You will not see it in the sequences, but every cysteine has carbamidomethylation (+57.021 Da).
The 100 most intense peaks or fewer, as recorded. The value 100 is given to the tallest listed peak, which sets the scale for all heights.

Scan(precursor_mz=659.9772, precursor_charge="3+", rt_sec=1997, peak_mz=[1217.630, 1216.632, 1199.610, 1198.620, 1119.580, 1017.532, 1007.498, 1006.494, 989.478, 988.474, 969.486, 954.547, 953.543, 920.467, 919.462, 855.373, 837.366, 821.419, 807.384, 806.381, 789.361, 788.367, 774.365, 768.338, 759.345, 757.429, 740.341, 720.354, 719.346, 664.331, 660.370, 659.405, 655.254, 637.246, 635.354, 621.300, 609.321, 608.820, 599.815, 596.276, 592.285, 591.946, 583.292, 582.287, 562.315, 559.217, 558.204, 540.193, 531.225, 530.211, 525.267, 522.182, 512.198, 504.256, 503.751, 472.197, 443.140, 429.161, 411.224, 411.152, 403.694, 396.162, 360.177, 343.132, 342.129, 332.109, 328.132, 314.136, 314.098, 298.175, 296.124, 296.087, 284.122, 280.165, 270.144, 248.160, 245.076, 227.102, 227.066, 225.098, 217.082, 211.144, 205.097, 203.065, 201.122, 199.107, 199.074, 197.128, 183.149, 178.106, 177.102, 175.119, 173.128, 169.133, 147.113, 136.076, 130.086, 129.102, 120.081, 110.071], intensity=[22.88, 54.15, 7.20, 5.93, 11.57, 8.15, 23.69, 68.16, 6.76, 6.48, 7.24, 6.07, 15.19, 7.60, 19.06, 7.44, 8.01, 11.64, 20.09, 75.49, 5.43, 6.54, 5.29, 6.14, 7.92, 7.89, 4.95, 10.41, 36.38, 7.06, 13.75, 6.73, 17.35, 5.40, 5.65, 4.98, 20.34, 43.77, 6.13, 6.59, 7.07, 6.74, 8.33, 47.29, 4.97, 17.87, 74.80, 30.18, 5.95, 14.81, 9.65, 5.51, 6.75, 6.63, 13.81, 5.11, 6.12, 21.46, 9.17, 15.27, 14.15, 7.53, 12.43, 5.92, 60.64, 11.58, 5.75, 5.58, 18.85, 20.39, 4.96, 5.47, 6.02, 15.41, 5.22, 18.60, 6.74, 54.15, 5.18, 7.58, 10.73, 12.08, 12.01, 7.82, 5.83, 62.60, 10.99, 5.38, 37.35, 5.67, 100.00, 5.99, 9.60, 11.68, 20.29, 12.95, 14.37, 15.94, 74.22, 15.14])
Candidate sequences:
#1 GFPEDSEPISISHGNYTK: confident
Modified residues: none
Chemical formula: C87H128N22O31
Calculated mass: 1976.9116 Da
Error: -0.9 ppm
Cleavages seen: 13 of 17
Order not shown by the fragments: G1-F2, P3-E4, D5-E7
Matched peaks: imm H = 110.071, imm F = 120.081, y1-H2O = 129.102, y1-NH3 = 130.086, imm Y = 136.076, y1 = 147.113, int IS-CO = 173.128, a2 = 177.102, a2 M+1 = 178.106, int PI-CO = 183.149, int PE-CO = 199.107, int IS = 201.122, int DS = 203.065, b2 = 205.097, int PI = 211.144, int SE = 217.082, int SH = 225.098, int ED-H2O = 227.066, int PE = 227.102, int ED = 245.076, y2 = 248.160, int PIS-H2O = 280.165, int SEP-H2O = 296.124, int PIS = 298.175, int EDS-H2O = 314.098, int SEP = 314.136, int EDS = 332.109, int PED = 342.129, int PED M+1 = 343.132, y6++ = 360.177, int SHGN = 396.162, y7++ = 403.694, y3 = 411.224, int PEDS = 429.161, int HGNY = 472.197, y9++ = 503.751, y9++ M+1 = 504.256, y4 = 525.267, int PEDSE = 558.204, y5 = 582.287, y5 M+1 = 583.292, y16+++ = 591.946, y16+++ M+1 = 592.285, y11-H2O++ = 599.815, y11++ = 608.820, y11++ M+1 = 609.321, int PISISH = 635.354, int PEDSEP = 655.254, y12-H2O++ = 664.331, y6 = 719.346, y6 M+1 = 720.354, y14++ = 774.365, y7-H2O = 788.367, y7 = 806.381, y7 M+1 = 807.384, y8 = 919.462, y8 M+1 = 920.467, y9-NH3 = 989.478, y9 = 1006.494, y9 M+1 = 1007.498, y10 = 1119.580, y11-H2O = 1198.620, y11-NH3 = 1199.610, y11 = 1216.632, y11 M+1 = 1217.630

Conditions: Sample details: run type: standard. Fragmentation mode: HCD. Source: synthetic peptides.